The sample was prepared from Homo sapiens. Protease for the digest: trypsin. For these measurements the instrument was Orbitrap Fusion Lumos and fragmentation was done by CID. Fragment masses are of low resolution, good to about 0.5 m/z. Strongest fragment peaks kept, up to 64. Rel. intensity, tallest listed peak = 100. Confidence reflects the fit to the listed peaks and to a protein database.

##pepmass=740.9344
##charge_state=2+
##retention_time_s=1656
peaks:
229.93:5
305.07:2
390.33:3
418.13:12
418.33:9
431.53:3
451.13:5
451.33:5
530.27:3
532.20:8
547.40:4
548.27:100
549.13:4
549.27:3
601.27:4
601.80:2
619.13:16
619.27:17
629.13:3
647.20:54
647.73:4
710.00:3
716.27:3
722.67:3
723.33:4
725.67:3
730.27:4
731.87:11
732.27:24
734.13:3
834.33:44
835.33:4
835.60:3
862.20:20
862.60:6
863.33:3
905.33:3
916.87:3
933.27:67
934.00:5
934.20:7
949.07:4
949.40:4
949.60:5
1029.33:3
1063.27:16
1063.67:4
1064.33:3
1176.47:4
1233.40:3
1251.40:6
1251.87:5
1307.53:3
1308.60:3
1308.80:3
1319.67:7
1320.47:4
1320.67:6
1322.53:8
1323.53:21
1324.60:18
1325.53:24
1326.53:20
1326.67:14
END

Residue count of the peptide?
Residues: 8.

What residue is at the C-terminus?
K (lysine).

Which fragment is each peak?
b1 (418.13), y1 (451.33), y2-H2O (530.27), b2 (532.20), y2 (548.27), y2+i (549.13), y3-H2O (601.27), y3 or a3 (619.13), b3-H2O (629.13), b3 (647.20), b4-H2O (716.27), y4-NH3 (730.27), parent-H2O(2+) (731.87), b4 (734.13), y5 (834.33), y5+i (835.33), b5 (862.20), a6 (905.33), b6 (933.27), y6 (949.40), y7 (1063.27)

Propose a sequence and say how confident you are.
{"[TMTpro]-LNDSQAPK[TMTpro]": "almost certain, 99%"}

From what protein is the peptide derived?
Immunoglobulin G-binding protein A (spa, P38507, Staphylococcus aureus), residues 85 to 92.

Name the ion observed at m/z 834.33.
m/z 834.33 is identified as y5, representing the last 5 residues (SQAPK), charge 1+.

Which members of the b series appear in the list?
b1, b2, b3, b4, b5 and b6.